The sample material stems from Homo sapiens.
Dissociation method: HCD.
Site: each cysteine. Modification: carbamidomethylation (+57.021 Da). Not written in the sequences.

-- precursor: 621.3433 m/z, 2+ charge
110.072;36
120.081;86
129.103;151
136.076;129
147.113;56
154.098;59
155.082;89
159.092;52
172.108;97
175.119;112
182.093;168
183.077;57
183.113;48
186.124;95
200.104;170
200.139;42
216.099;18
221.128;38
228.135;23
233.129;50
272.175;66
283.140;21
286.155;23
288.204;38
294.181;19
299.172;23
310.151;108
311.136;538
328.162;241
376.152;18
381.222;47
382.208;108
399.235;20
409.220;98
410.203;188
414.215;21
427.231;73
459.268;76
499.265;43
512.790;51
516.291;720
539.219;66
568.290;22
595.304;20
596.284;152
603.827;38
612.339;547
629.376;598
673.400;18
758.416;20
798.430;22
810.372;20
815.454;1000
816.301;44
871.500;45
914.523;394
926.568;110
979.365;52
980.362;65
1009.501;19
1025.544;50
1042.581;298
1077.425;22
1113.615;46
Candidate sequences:
  QAQVWIGGNLR [99%]
Monoisotopic mass: 1240.6677 Da | Error: +3.5 ppm | Matched intensity: 77% | From protein: Proteoglycan 3 (PRG3, Q9Y2Y8)
Fragment annotation:
175.119,y1
288.204,y2
459.268,y4
516.291,y5
629.376,y6
815.454,y7
914.523,y8
1042.581,y9
1113.615,y10
200.104,b2
328.162,b3
427.231,b4
499.265,y5-NH3
798.430,y7-NH3
182.093,b2-H2O
183.077,b2-NH3
310.151,b3-H2O
311.136,b3-NH3
409.220,b4-H2O
410.203,b4-NH3
595.304,b5-H2O
596.284,b5-NH3
172.108,a2
399.235,a4
612.339,p-H2O^2
200.139,int. QV-CO
228.135,int. QV
286.155,int. VW
299.172,int. AQV
414.215,int. QVW
159.092,imm W